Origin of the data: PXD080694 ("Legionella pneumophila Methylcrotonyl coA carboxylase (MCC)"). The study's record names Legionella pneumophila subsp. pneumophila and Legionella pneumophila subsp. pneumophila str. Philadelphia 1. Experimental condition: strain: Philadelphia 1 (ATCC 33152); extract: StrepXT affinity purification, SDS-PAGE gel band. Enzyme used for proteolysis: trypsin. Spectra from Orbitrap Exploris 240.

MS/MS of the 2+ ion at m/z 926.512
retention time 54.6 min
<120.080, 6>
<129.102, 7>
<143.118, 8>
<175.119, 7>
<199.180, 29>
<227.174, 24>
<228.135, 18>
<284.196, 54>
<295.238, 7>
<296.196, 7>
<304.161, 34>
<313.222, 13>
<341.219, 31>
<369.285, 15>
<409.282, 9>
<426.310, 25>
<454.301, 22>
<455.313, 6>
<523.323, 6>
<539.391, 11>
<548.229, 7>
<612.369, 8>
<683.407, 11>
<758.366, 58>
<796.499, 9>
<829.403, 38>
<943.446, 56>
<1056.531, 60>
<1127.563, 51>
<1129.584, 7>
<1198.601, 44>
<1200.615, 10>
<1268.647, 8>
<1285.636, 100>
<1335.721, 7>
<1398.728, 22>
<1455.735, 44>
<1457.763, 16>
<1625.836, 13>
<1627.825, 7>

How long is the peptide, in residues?
Residues: 18.

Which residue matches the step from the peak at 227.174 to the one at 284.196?
With a residue mass of 57.021, glycine (G) matches the gap of 57.022.

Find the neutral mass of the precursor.
The value is 1851.009 Da, the product of (m/z − 1.00728) and 2.

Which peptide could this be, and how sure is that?
  ILGLGLSAALNAPIEDT(+27.99)R, probability 0.90

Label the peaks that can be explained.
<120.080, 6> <unknown>
<129.102, 7> <unknown>
<143.118, 8> <unknown>
<175.119, 7> <y1>
<199.180, 29> <a2>
<227.174, 24> <b2>
<228.135, 18> <internal LN>
<284.196, 54> <b3>
<295.238, 7> <unknown>
<296.196, 7> <unknown>
<304.161, 34> <y2>
<313.222, 13> <unknown>
<341.219, 31> <internal LGLG>
<369.285, 15> <unknown>
<409.282, 9> <unknown>
<426.310, 25> <unknown>
<454.301, 22> <b5>
<455.313, 6> <unknown>
<523.323, 6> <unknown>
<539.391, 11> <unknown>
<548.229, 7> <y4>
<612.369, 8> <unknown>
<683.407, 11> <unknown>
<758.366, 58> <y6>
<796.499, 9> <unknown>
<829.403, 38> <y7>
<943.446, 56> <y8>
<1056.531, 60> <y9>
<1127.563, 51> <y10>
<1129.584, 7> <unknown>
<1198.601, 44> <y11>
<1200.615, 10> <unknown>
<1268.647, 8> <unknown>
<1285.636, 100> <y12>
<1335.721, 7> <unknown>
<1398.728, 22> <y13>
<1455.735, 44> <y14>
<1457.763, 16> <unknown>
<1625.836, 13> <y16>
<1627.825, 7> <unknown>